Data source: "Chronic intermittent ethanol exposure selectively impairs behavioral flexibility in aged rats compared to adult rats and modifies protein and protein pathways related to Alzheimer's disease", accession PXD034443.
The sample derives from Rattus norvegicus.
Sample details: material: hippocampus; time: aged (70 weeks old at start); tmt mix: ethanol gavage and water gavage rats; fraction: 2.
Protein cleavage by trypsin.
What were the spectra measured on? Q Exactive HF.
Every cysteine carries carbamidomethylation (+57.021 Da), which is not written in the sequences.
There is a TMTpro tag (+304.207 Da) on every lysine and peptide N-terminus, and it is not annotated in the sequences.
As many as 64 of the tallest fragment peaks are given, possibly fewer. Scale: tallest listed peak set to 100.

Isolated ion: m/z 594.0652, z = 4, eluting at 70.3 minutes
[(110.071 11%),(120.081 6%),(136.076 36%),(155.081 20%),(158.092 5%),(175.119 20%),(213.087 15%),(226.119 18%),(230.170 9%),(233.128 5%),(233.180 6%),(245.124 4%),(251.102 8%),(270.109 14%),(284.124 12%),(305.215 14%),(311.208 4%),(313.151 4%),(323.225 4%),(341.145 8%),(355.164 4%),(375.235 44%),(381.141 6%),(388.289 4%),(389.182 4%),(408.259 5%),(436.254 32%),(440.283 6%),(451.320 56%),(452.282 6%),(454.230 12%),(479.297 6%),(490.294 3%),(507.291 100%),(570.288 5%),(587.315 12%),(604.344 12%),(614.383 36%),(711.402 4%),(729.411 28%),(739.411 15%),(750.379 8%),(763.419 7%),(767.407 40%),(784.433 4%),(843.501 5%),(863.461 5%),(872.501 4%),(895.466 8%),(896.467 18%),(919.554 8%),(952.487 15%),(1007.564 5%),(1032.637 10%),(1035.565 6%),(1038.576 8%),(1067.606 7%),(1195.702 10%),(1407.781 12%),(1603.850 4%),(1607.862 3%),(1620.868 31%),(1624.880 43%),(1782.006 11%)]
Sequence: MAPYQGPDAAPGALDYK (confidence 0.99)
Mods: only the fixed ones; Elemental formula: C95[13C]14H167N21[15N]4O31S; Calculated mass: 2372.2332 Da; Error: -0.6 ppm; Cleavages seen: 10 of 16; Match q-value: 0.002; Measured neutral mass: 2372.232 Da
Fragment ions: 451.320 (y(1)), 614.383 (y(2)), 729.411 (y(3)), 1067.606 (y(7)), 436.254 (b(1)), 507.291 (b(2)), 604.344 (b(3)), 767.407 (b(4)), 895.466 (b(5)), 952.487 (b(6)), 711.402 (y(3)-H2O), 408.259 (a(1)), 479.297 (a(2)), 739.411 (a(4)), 155.081 (internal-GP), 213.087 (internal-PD), 226.119 (internal-APG), 270.109 (internal-GPD), 284.124 (internal-PDA), 341.145 (internal-GPDA), 355.164 (internal-PDAA), 389.182 (internal-PYQ), 454.230 (internal-PGALD), 136.076 (immonium Y), 305.215 (cleaved tag)